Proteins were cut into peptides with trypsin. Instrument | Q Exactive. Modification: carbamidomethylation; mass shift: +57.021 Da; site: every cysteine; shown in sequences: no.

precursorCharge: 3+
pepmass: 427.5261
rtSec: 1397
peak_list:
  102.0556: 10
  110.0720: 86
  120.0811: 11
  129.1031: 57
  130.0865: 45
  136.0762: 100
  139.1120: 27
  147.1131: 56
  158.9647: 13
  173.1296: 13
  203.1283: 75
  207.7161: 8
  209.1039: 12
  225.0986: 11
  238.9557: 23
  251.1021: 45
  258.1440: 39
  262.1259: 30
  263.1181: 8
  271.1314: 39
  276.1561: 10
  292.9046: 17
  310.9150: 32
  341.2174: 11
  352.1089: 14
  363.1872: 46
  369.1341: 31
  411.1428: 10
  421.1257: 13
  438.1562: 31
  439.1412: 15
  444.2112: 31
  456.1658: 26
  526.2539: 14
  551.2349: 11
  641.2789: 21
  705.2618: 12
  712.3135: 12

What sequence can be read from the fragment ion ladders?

The 3+ precursor at m/z 427.5261 corresponds to a neutral mass of 1279.556 Da.

We read the y series from the C-terminus, starting from water plus a proton (19.018):
y1 147.1131: +128.0953 = K
y2 276.1561: +129.0430 = E
y3 363.1872: +87.0311 = S
y4 526.2539: +163.0667 = Y
y5 641.2789: +115.0250 = D
y6 712.3135: +71.0346 = A
Last y ion to whole peptide (MH+): 568.25 = an unresolved gap

Series: b; read from: N-terminus; start: a proton (1.007):
b? 369.1341: +368.1268 = an unresolved gap
b? 456.1658: +87.0317 = S

From b 456.1658, y 712.3135 and the neutral mass: 113.09 = L/I

So far the sequence reads <gap 368.1268>SLADYSEK, with masses in place of the unread parts. L stands for leucine or isoleucine, which have the same mass.

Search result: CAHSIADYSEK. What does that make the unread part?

The gap of 368.1268 is C(+57.02)AH, calculated 368.127.
Peptide mass: 1279.550 Da (calculated).

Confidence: 0.99
Ions assigned: immonium E = 102.0556, immonium H = 110.0720, y1-18 = 129.1031, y1-17 = 130.0865, immonium Y = 136.0762, y1 = 147.1131, int(AH) = 209.1039, int(HS) = 225.0986, int(YS) = 251.1021, y2-18 = 258.1440, y2 = 276.1561, y3 = 363.1872, b3 = 369.1341, b4-18 = 438.1562, b4 = 456.1658, y4 = 526.2539, b5-18 = 551.2349, y5 = 641.2789, y6 = 712.3135